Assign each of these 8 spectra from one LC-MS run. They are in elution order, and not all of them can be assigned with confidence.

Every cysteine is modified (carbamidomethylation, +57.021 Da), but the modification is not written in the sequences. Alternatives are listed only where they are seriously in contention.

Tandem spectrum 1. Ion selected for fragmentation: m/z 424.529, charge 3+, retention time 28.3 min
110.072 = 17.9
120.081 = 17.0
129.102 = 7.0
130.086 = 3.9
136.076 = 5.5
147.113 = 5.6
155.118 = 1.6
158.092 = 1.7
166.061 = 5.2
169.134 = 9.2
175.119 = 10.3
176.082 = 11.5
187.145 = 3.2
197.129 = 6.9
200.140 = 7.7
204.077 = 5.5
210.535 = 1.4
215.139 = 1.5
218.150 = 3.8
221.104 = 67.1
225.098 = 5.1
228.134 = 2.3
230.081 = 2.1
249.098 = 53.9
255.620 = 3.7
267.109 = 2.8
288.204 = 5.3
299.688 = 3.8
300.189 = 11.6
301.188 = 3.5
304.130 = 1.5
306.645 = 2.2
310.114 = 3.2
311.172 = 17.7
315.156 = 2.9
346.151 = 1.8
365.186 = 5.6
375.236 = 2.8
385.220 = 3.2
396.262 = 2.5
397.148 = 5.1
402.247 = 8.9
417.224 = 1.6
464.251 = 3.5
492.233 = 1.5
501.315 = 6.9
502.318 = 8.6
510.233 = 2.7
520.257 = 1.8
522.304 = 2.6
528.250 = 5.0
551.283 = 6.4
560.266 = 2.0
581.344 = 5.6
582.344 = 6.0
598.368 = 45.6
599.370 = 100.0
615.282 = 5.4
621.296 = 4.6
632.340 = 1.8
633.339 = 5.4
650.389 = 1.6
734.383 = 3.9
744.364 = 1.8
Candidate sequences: {"LSHGN(deam)FSYM(ox)AK": "85%"}
Cleavages seen: 6 of 10
Observed mass: 1270.565 Da
Stretches of unproven order: L1-N5
Fragment ions:
imm(H)	110.072
imm(F)	120.081
y1-H2O	129.102
y1-NH3	130.086
imm(Y)	136.076
y1	147.113
y2-H2O	200.140
y2	218.150
b5++	255.620
y3-CH4SO	301.188
y3	365.186
y4-CH4SO	464.251
b5	510.233
y4	528.250
y5-CH4SO	551.283
y5	615.282

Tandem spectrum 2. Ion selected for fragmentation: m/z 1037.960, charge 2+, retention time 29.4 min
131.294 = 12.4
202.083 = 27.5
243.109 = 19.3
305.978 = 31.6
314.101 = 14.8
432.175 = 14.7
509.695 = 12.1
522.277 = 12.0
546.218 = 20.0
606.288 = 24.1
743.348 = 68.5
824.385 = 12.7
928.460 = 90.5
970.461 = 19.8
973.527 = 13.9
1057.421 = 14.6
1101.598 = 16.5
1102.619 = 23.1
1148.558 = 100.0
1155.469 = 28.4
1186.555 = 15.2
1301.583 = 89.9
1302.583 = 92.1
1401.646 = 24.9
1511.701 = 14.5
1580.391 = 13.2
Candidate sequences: {"SNETNQVDTDNIHCEAVK isolated at M+1": "90%"}
Cleavages seen: 8 of 17
Observed mass: 2073.905 Da (M+1 peak)
Stretches of unproven order: S1-N2, E3-T4, Q6-V7, T9-D10, N11-I12, C14-K18
Fragment ions:
b2	202.083
b3-NH3	314.101
b4	432.175
b5	546.218
y5	606.288
y6	743.348
y8	970.461
y10	1186.555
y11	1301.583
y11 iso1	1302.583
y13-NH3	1511.701

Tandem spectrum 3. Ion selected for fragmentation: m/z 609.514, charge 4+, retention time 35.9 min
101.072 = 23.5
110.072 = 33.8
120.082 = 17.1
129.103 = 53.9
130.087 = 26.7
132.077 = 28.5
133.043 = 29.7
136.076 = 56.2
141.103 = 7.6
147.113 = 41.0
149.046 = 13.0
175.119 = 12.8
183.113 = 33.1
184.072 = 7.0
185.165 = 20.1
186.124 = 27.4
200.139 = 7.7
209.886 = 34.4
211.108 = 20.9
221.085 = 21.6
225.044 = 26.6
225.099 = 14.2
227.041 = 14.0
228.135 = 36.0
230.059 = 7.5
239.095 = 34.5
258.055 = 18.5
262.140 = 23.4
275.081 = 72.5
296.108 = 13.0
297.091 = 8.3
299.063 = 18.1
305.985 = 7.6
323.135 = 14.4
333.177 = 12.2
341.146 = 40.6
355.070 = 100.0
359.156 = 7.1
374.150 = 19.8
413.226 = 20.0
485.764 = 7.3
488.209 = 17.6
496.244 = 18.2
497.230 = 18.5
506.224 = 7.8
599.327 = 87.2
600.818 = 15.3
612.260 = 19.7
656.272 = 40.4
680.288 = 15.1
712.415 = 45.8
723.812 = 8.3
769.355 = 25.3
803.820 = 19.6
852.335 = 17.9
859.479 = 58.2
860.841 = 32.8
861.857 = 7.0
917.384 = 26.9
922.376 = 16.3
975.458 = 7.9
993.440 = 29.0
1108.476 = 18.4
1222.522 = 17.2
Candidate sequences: {"INCNVINCSHNN(deam)SHICYADK isolated at M+1": "85%", "INCNVINCSHN(deam)NSHICYADK isolated at M+1": "5%"}
Cleavages seen: 15 of 19
Observed mass: 2434.027 Da (M+1 peak)
Stretches of unproven order: I1-N2, C3-V5, S13-H14
Fragment ions (first sequence):
imm(H)	110.072
y1-H2O	129.103
y1-NH3	130.087
imm(C(cam))	133.043
imm(Y)	136.076
y1	147.113
a2	200.139
b2-NH3	211.108
b2	228.135
y2	262.140
y3	333.177
int CNV	374.150
y4	496.244
y8++	497.230
y5	656.272
y11++	680.288
y12++	723.812
y6	769.355
y13++	803.820
y14-NH3++	852.335
y14++	860.841
y15++	917.384
y8	993.440
y9	1108.476
y10	1222.522

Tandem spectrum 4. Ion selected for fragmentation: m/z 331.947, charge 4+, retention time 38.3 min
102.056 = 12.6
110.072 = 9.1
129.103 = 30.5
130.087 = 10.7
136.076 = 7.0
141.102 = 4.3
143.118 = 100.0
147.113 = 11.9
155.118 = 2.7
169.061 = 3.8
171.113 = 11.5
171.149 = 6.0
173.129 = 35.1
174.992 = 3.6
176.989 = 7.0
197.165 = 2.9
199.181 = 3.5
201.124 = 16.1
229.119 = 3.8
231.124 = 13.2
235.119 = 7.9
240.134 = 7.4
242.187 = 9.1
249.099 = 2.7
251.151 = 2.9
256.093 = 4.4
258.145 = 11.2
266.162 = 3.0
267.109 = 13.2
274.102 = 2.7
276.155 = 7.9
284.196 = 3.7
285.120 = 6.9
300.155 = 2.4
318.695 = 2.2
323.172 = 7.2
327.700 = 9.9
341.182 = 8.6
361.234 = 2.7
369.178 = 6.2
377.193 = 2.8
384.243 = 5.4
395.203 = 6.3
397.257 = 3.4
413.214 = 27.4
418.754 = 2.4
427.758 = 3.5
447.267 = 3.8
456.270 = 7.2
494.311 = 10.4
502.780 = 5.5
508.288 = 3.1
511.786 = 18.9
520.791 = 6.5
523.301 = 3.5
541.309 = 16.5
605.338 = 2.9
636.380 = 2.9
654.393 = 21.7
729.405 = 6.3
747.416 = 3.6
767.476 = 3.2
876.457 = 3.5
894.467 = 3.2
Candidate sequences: {"IGIEGSILKHEK isolated at M+1": "99%"}
Cleavages seen: 10 of 11
Observed mass: 1323.759 Da (M+1 peak)
Stretches of unproven order: I1-G2
Fragment ions:
imm(E)	102.056
imm(H)	110.072
y1-H2O	129.103
y1-NH3	130.087
a2	143.118
y1	147.113
b2	171.113
int SI-CO	173.129
int SI	201.124
int LK	242.187
int HE-H2O	249.099
int EGS-H2O	256.093
y2-H2O	258.145
int KH	266.162
int HE	267.109
int EGS	274.102
y2	276.155
b3	284.196
int GIE	300.155
y5-H2O++	318.695
y5++	327.700
y6++	384.243
y3-H2O	395.203
y3	413.214
y7-H2O++	418.754
y7++	427.758
y8-H2O++	447.267
y8++	456.270
int LKHE	508.288
y9-H2O++	511.786
y9++	520.791
y4-H2O	523.301
y4	541.309
y5-H2O	636.380
y5	654.393
y6	767.476

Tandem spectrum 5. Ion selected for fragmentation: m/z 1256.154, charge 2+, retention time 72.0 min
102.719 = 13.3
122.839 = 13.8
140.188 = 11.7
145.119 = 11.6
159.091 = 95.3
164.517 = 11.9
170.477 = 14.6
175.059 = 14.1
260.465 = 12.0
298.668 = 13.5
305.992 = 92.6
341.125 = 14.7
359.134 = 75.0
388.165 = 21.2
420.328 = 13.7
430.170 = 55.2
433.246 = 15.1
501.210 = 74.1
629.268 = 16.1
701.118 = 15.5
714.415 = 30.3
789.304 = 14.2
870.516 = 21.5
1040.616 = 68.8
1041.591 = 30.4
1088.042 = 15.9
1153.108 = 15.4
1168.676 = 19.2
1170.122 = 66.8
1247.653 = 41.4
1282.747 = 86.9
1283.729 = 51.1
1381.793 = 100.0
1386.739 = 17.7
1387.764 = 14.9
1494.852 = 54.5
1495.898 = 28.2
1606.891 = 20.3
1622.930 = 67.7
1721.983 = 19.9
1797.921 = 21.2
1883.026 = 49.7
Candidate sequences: {"GDWAAQCVQIVNQGIRPAINTAK isolated at M+1": "95%"}
Cleavages seen: 14 of 22
Observed mass: 2510.293 Da (M+1 peak)
Stretches of unproven order: G1-W3, G14-I15, P17-I19, N20-K23
Fragment ions:
imm(W)	159.091
b3-H2O	341.125
b3	359.134
int QCV	388.165
b4	430.170
y4	433.246
b5	501.210
b6	629.268
y7	714.415
b7	789.304
y8	870.516
y10	1040.616
b20-NH3++	1088.042
y11	1168.676
y12	1282.747
y13	1381.793
y14	1494.852
y15	1622.930
y16	1721.983

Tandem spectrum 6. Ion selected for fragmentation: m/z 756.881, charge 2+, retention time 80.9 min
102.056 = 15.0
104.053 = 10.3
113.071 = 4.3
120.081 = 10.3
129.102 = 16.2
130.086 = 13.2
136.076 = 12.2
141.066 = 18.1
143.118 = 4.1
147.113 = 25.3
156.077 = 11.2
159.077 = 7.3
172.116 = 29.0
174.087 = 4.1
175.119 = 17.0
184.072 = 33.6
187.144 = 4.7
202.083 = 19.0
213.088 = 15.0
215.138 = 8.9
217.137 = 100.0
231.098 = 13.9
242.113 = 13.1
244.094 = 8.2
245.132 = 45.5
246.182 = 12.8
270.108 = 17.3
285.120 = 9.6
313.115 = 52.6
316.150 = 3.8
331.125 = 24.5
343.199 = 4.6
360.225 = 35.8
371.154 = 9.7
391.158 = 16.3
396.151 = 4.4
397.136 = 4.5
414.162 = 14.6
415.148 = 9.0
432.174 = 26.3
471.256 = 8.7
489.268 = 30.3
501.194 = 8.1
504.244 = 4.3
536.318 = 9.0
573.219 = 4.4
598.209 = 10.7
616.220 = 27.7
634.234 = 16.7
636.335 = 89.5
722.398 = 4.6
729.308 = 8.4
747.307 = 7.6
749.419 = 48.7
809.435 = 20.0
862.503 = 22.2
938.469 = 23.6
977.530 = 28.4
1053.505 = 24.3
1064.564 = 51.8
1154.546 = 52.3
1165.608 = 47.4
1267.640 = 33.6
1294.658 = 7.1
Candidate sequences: {"MIITDESWYVVR isolated at M+1": "99%"}
Cleavages seen: 8 of 11
Observed mass: 1511.747 Da (M+1 peak)
Stretches of unproven order: M1-I2, Y9-V11
Fragment ions:
imm(E)	102.056
imm(M)	104.053
imm(Y)	136.076
y1	175.119
a2	217.137
b2	245.132
y4	536.318
y5	722.398
y6	809.435
y7	938.469
y8	1053.505
y9	1154.546
y10	1267.640

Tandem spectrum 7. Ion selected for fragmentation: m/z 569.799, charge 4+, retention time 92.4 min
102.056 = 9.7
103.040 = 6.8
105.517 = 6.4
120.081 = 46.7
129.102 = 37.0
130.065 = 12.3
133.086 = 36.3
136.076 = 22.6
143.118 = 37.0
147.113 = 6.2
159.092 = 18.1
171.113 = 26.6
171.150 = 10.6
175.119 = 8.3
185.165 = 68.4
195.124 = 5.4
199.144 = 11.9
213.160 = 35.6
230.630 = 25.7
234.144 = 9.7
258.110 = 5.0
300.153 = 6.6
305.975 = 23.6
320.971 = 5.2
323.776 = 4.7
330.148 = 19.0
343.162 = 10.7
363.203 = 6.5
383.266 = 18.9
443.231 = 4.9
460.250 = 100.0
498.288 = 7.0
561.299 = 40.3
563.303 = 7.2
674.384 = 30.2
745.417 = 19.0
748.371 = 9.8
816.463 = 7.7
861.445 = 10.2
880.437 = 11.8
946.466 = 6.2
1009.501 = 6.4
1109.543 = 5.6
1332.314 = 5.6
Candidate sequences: {"VIVAIGGWGAEGFSDAALTPTSR isolated at M+1": "90%"}
Cleavages seen: 9 of 22
Observed mass: 2275.167 Da (M+1 peak)
Stretches of unproven order: V1-I2, V3-A4, I5-D15, T21-S22
Fragment ions:
imm(E)	102.056
imm(F)	120.081
int VA-CO	143.118
imm(W)	159.092
int VA	171.113
y1	175.119
a2	185.165
b2	213.160
y4++	230.630
int GAE	258.110
int TPT	300.153
y3	363.203
b4	383.266
y4-NH3	443.231
y4	460.250
y5	561.299
y6	674.384
y7	745.417
y8	816.463

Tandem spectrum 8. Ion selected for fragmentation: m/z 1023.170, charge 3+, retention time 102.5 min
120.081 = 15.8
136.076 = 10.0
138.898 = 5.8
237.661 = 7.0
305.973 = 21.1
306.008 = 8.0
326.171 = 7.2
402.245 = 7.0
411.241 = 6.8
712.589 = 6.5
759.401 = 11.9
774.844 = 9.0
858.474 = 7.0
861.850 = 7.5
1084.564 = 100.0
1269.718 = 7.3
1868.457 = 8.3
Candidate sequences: {"IGCDFITGENNPIGFYALPEVIEDINR isolated at M+1": "60%"}
Observed mass: 3066.488 Da (M+1 peak)
Fragment ions:
imm(F)	120.081
imm(Y)	136.076
int PEV	326.171
y3	402.245
y6	759.401
y7	858.474
y9	1084.564

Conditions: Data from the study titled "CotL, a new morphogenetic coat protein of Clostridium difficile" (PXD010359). The biological source of the sample is Clostridioides difficile 630. Sample conditions: strain: 630; material: spores; extract: total spore proteins, urea 8 M. The enzyme used for digestion was trypsin. Instrument used: Q Exactive HF. Fragmentation used: HCD.